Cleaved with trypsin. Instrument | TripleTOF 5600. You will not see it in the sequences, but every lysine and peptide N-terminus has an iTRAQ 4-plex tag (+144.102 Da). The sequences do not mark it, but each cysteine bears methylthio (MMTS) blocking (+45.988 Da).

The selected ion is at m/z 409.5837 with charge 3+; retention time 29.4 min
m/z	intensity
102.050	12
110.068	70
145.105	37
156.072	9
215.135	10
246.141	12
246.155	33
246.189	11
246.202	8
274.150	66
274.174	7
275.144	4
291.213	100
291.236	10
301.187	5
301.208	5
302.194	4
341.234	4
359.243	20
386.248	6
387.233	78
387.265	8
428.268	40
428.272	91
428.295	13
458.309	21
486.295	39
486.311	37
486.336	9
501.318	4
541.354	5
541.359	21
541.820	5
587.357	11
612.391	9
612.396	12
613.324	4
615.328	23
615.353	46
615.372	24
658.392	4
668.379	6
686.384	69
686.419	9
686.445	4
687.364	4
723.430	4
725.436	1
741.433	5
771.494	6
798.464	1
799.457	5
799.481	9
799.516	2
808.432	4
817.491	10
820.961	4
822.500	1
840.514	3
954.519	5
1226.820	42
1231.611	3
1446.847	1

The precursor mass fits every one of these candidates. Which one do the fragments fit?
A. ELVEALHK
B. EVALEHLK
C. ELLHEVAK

Select A (ELVEALHK).

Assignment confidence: very strong
Matched peaks:
- 291.213: y1
- 428.272: y2
- 387.233: b2
- 686.384: b5
- 274.150: b1
- 615.353: b4
- 486.311: b3
- 246.155: a1
- 541.359: y3
- 458.309: a3
- 359.243: a2
- 612.396: y4
- 668.379: b5-H2O
- 741.433: y5
- 799.457: b6
- 723.430: y5-H2O
- 658.392: a5
- 840.514: y6
- 822.500: y6-H2O